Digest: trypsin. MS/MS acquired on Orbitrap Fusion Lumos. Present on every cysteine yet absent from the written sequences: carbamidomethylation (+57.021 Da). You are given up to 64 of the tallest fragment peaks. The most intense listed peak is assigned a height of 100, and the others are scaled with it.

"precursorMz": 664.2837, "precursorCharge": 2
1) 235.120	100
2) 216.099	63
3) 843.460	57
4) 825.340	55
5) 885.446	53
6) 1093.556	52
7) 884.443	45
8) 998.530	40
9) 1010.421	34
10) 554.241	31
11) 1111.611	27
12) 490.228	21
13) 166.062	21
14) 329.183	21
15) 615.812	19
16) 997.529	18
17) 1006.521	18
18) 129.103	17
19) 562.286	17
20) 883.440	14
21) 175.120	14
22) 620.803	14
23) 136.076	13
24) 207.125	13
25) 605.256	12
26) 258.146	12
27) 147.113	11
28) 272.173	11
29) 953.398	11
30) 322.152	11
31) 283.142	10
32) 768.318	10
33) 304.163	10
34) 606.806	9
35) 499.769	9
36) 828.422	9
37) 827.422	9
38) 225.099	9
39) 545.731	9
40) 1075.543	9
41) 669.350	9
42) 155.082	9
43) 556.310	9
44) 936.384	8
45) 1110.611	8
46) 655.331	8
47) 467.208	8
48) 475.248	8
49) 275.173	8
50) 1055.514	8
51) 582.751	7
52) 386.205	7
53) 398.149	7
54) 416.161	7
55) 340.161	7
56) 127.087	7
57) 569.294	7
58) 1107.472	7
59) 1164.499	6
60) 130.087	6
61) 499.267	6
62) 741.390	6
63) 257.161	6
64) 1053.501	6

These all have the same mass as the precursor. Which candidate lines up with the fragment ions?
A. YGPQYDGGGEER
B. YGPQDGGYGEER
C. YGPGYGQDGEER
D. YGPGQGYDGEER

Answer: D
b and y ions that find a matching peak: 8 for A, 8 for B, 10 for C and 12 for D.

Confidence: very high
Peak annotations:
m/z 825.340: y7
m/z 1010.421: y9
m/z 554.241: y10^2
m/z 490.228: y4
m/z 175.120: y1
m/z 136.076: imm. Y
m/z 605.256: y5
m/z 953.398: y8
m/z 283.142: internal PGQ
m/z 768.318: y6
m/z 304.163: y2
m/z 545.731: y10-NH3^2
m/z 582.751: y11^2
m/z 340.161: internal GPGQ
m/z 1107.472: y10
m/z 1164.499: y11
Probable second peptide in the scan: PHSYPALSAEQK (2+, m/z 664.34): y1 147.113, b2 235.120, y2 275.173, b3 322.152, y5 562.286, y8 843.460, y9 1006.521, b10 1053.501, y10 1093.556